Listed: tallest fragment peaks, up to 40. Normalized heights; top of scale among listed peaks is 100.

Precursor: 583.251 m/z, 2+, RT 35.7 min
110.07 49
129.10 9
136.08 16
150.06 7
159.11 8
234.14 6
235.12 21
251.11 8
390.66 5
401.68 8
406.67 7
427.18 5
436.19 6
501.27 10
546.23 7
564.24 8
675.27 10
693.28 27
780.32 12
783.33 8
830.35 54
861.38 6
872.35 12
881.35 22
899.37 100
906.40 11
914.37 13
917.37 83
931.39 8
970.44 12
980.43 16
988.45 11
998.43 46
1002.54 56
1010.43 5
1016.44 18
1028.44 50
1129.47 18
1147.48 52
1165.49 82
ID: HPDVDEHSVM [very high]
Modified residues: none | Elemental formula: C48H72N14O18S | Matched intensity: 66% | Bond coverage: 7 of 9 | From protein: Filamin-B (FLNB, O75369) | Organism: Homo sapiens | Neutral mass: 1164.487 Da | Stretches of unproven order: D3-D5
Identified fragments: b8-H2O 899.37, b8 917.37, prec 1165.49, b7 830.35, y9 1028.44, Imm-H 110.07, b9-H2O 998.43, b6 693.28, b2 235.12, b9 1016.44, a9 988.45, b6-H2O 675.27, y8 931.39, b5 564.24, b5-H2O 546.23, b7-H2O^2 406.67, y1 150.06, y9-H2O 1010.43, internal-PDVD 427.18

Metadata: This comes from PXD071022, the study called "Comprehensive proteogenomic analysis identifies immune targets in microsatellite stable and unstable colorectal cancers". Sample: Homo sapiens. Conditions of this sample: material: primary tumor tissue (large intestine); clinical group: colorectal adenocarcinoma; extract: HLA class I peptides (W6/32 immunoprecipitation). Enzyme field: none; sample not digested. Instrument for these spectra: Orbitrap Ascend.